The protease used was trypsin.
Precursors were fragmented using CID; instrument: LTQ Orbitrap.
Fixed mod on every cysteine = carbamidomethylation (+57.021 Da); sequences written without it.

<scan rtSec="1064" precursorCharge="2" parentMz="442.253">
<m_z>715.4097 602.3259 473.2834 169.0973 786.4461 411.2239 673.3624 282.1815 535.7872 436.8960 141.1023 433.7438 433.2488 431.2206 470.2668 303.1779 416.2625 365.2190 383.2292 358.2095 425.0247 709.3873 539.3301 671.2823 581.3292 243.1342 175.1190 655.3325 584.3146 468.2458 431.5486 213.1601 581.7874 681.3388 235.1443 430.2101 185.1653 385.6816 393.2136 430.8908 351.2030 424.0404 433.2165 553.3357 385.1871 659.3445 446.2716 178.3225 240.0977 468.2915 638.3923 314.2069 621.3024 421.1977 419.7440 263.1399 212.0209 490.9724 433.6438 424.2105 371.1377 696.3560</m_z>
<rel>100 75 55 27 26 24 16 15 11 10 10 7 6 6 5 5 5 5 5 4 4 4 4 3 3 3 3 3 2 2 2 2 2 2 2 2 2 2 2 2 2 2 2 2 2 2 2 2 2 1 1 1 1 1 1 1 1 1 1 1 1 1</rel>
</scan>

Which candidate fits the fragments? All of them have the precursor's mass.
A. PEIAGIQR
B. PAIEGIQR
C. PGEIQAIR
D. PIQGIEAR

Result: B, PAIEGIQR. Count the b and y ions that match: 9 for A, 14 for B, 4 for C and 4 for D.

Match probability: 0.99
Assignments:
715.4097: y6
602.3259: y5
473.2834: y4
169.0973: b2
786.4461: y7
411.2239: b4
282.1815: b3
141.1023: a2
433.7438: precursor-NH3++
433.2488: precursor-H2O++
303.1779: y2
416.2625: y3
383.2292: a4
358.2095: y6++
709.3873: b7
581.3292: b6
243.1342: IE internal
175.1190: y1
584.3146: y5-H2O
468.2458: b5
393.2136: b4-H2O
553.3357: a6